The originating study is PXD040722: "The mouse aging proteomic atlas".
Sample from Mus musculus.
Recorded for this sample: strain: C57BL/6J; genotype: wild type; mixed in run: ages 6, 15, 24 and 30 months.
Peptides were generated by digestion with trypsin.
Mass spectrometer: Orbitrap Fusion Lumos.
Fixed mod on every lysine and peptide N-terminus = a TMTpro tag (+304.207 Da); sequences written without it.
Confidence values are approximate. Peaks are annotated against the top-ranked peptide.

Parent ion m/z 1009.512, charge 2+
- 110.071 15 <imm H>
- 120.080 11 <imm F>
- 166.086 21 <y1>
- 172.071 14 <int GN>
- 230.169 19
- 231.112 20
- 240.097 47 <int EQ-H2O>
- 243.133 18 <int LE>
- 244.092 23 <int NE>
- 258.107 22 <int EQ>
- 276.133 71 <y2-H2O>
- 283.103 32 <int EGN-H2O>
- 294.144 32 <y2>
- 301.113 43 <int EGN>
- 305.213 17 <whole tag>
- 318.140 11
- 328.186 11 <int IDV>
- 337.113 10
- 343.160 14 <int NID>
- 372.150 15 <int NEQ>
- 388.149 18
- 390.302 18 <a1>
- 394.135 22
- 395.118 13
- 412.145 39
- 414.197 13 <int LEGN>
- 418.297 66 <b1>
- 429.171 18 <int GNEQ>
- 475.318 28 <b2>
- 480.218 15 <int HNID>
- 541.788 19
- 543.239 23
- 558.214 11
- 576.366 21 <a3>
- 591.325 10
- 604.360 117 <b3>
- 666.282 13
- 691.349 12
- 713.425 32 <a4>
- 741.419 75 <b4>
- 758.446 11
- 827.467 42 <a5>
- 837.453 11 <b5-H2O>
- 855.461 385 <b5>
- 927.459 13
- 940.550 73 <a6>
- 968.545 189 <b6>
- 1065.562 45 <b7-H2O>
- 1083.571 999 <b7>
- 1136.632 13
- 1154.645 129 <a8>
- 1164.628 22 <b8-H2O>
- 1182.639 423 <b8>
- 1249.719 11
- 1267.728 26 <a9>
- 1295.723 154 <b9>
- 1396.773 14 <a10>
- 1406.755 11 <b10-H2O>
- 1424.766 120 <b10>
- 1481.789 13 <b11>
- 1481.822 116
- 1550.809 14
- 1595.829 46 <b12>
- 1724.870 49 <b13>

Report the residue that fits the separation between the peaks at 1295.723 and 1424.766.
The difference is 129.043, which corresponds to glutamate (E), residue mass 129.043.

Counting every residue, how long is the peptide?
Residue count: 15.

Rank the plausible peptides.
1. LGEHNIDVLEGNEQF | 99%

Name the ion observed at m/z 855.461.
Identity of m/z 855.461: b5 - the first 5 residues (LGEHN), charge 1+.

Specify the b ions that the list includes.
b1, b2, b3, b4, b5, b6, b7, b8, b9, b10, b11, b12 and b13.